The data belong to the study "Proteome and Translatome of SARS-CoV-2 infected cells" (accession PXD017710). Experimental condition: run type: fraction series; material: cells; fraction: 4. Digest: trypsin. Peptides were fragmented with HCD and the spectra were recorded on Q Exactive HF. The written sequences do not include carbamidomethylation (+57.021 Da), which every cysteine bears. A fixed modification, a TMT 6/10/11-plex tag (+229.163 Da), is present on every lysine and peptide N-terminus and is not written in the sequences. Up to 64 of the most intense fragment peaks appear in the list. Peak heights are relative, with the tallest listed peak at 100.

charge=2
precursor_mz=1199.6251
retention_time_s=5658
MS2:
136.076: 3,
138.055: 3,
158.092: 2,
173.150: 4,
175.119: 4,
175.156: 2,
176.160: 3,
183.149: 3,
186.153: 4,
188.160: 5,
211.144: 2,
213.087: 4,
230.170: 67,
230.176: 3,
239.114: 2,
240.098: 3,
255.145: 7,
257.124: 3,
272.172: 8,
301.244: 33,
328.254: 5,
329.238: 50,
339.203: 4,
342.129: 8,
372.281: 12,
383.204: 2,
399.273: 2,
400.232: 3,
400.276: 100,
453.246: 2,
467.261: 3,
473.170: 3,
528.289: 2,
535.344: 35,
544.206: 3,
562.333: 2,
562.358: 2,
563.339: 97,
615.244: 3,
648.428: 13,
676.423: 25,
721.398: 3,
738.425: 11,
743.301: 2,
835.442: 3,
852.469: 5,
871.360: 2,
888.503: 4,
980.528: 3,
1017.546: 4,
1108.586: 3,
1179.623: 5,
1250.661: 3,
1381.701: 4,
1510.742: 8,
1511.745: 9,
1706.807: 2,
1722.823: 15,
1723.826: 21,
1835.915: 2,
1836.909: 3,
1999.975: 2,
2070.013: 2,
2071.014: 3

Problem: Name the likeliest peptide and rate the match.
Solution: VAYIPDEMAAQQNPLQQPR [almost certain]

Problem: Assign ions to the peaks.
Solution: imm Y = 136.076, y1-NH3 = 158.092, y1 = 175.119, int. IP-CO = 183.149, int. IP = 211.144, int. PD = 213.087, tag ion = 230.170, y2-NH3 = 255.145, int. QQ = 257.124, y2 = 272.172, a1 = 301.244, b1 = 329.238, int. PLQ = 339.203, int. PDE = 342.129, a2 = 372.281, y3-NH3 = 383.204, y3 = 400.232, b2 = 400.276, int. QNPL = 453.246, int. PLQQ = 467.261, int. PDEM = 473.170, y4 = 528.289, a3 = 535.344, int. PDEMA = 544.206, b3 = 563.339, int. PDEMAA = 615.244, a4 = 648.428, b4 = 676.423, y6-NH3 = 721.398, y6 = 738.425, y7-NH3 = 835.442, y7 = 852.469, b6 = 888.503, y8 = 980.528, b7 = 1017.546, y9 = 1108.586, y10 = 1179.623, y11 = 1250.661, y12 = 1381.701, y13 = 1510.742, y13 isotope = 1511.745, y15 = 1722.823, y15 isotope = 1723.826, y16 = 1835.915, y16 isotope = 1836.909, y18 = 2070.013, y18 isotope = 2071.014

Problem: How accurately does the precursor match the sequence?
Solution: The theoretical value, m/z 1199.6230, yields a relative error of +1.8 ppm.